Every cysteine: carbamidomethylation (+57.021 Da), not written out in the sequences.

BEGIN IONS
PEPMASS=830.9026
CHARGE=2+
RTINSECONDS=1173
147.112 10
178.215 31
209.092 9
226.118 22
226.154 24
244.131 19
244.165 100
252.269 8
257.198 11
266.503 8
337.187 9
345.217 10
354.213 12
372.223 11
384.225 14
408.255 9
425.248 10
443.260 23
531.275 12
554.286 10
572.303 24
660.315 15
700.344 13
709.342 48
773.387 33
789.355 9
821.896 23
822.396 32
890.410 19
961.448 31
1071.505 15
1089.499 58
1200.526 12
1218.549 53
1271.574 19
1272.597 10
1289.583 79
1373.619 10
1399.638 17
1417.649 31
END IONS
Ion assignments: y1+ at 147.112, b2-H2O+ at 226.118, y2-H2O+ at 226.154, b2+ at 244.131, y2+ at 244.165, int(KK) at 257.198, y3+ at 345.217, b3-H2O+ at 354.213, b3+ at 372.223, y4-H2O+ at 384.225, b4-H2O+ at 425.248, b4+ at 443.260, y5+ at 531.275, b5-H2O+ at 554.286, b5+ at 572.303, y6+ at 660.315, y14-H2O++ at 700.344, y14++ at 709.342, y15++ at 773.387, y7+ at 789.355, precursor-H2O++ at 821.896, precursor-NH3++ at 822.396, y8+ at 890.410, y9+ at 961.448, y11-H2O+ at 1071.505, y11+ at 1089.499, y12-H2O+ at 1200.526, y12+ at 1218.549, y13-H2O+ at 1271.574, y13+ at 1289.583, b14-H2O+ at 1399.638, b14+ at 1417.649
Ranking:
1. DKKAEGAATEEEGTPK [almost certain, 99%]
Modified residues: none
Theoretical neutral mass: 1659.7952 Da
Intensity explained: 90%
Bond coverage: 13 of 15
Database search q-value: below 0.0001
Order taken from the database: G6-A7, E12-G13

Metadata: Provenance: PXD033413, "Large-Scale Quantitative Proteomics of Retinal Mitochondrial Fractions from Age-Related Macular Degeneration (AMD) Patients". The sample material stems from Homo sapiens. Sample details: material: retinal pigment epithelium, organelle-enriched fraction; clinical group: early AMD (Minnesota Grading System stage 2). The sample was digested using trypsin. What were the spectra measured on? Orbitrap Fusion Lumos.